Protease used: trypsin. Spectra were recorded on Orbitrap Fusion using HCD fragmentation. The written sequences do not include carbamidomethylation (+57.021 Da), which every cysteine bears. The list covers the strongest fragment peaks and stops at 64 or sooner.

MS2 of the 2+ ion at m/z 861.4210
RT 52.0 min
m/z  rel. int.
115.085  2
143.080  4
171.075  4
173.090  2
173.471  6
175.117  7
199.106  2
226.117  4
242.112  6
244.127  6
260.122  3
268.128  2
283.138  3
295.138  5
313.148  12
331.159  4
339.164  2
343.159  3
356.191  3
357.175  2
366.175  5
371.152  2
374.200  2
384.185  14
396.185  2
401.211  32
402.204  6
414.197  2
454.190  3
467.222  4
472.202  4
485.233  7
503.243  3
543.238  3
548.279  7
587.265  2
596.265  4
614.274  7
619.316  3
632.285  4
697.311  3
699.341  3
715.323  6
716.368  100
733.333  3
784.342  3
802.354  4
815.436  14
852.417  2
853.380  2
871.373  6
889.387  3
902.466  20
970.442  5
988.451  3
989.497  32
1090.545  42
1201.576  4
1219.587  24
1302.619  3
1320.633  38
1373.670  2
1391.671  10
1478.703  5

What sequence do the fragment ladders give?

The precursor has m/z 861.4210 and charge 2+, which gives a neutral mass of 1720.827 Da.

Starting from water plus a proton (19.018), the y series reads from the C-terminus:
y1 175.117: +156.099 = R
y3 401.211: +226.094 = a gap that fits E + P (order open)
y4 548.279: +147.068 = F
y5 619.316: +71.037 = A
y6 716.368: +97.052 = P
y7 815.436: +99.068 = V
y8 902.466: +87.030 = S
y9 989.497: +87.031 = S
y10 1090.545: +101.048 = T
y11 1219.587: +129.042 = E
y12 1320.633: +101.046 = T
y13 1391.671: +71.038 = A
y14 1478.703: +87.032 = S
From the last y ion to the whole peptide (MH+): 243.13 = a gap that fits D + K, or R + S (order open)

From a start of one proton (1.007), the b ions read from the N-terminal end:
b2 143.080: +142.073 = a mass that would fit A + A
b3 244.127: +101.047 = T
b4 331.159: +87.032 = S
b6 503.243: +172.084 = a gap that fits A + T (order open)
b7 632.285: +129.042 = E
b8 733.333: +101.048 = T

The steps fix <gap 142.073>TSATETSSVPAF<gap 226.094>R, where a mass stands for residues that they leave open.

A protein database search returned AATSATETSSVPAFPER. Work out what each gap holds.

- AA: calculated 142.074, observed 142.073
- PE: calculated 226.095, observed 226.094
Peptide mass: 1720.827 Da (calculated).

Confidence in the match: 99%
Peak identities: 175.117 (y1) | 401.211 (y3) | 548.279 (y4) | 619.316 (y5) | 716.368 (y6) | 815.436 (y7) | 902.466 (y8) | 989.497 (y9) | 1090.545 (y10) | 1219.587 (y11) | 1320.633 (y12) | 1391.671 (y13) | 1478.703 (y14) | 143.080 (b2) | 244.127 (b3) | 331.159 (b4) | 503.243 (b6) | 632.285 (b7) | 733.333 (b8) | 699.341 (y6-NH3) | 1201.576 (y11-H2O) | 1302.619 (y12-H2O) | 1373.670 (y13-H2O) | 226.117 (b3-H2O) | 313.148 (b4-H2O) | 384.185 (b5-H2O) | 485.233 (b6-H2O) | 614.274 (b7-H2O) | 715.323 (b8-H2O) | 802.354 (b9-H2O) | 889.387 (b10-H2O) | 988.451 (b11-H2O) | 115.085 (a2) | 852.417 (precursor-H2O 2+) | 173.090 (int. AT) | 242.112 (int. ATS-H2O) | 260.122 (int. ATS)